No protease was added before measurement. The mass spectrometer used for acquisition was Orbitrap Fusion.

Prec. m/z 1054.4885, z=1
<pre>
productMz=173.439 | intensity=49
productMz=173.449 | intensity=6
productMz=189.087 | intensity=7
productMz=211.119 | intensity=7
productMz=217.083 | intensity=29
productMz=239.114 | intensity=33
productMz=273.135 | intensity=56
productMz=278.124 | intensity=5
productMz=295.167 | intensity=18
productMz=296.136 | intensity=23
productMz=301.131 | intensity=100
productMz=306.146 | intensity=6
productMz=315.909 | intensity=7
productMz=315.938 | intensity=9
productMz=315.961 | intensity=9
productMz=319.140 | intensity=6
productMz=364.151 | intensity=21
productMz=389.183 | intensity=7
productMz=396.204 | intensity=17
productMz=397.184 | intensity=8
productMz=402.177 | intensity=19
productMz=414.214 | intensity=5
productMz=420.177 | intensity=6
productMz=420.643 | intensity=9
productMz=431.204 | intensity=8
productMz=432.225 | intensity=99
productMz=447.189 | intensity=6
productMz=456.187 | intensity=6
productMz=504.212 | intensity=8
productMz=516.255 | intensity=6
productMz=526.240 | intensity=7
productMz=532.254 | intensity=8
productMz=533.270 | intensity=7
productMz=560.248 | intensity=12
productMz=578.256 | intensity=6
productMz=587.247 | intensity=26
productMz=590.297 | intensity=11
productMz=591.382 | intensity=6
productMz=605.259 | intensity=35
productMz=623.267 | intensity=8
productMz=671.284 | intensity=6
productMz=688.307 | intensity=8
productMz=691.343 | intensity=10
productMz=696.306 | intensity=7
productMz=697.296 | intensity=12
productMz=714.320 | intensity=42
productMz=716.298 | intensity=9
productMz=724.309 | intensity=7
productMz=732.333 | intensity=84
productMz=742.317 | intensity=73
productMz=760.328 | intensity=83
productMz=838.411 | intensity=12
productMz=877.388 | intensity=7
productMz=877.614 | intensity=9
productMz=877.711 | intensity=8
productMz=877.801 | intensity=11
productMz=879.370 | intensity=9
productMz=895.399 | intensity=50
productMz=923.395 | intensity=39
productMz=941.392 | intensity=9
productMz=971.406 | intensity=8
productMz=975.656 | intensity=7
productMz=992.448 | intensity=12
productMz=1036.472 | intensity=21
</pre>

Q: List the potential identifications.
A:
#1 SEFTGTHYI (99%)

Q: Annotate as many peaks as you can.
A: y2 295.17; y3 432.23; y4 533.27; y5 590.30; y6 691.34; y7 838.41; b2 217.08; b3 364.15; b6 623.27; b7 760.33; b8 923.40; y3-H2O 414.21; b4-H2O 447.19; b5-H2O 504.21; b6-H2O 605.26; b7-H2O 742.32; a2 189.09; a7 732.33; a8 895.40; parent-H2O 1036.47; int(GTH-H2O) 278.12; int(GTH) 296.14; int(FTG) 306.15; int(TGTH) 397.18; int(THY) 402.18

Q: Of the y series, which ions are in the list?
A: y2, y3, y4, y5, y6 and y7.

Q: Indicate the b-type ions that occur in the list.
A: b2, b3, b6, b7 and b8.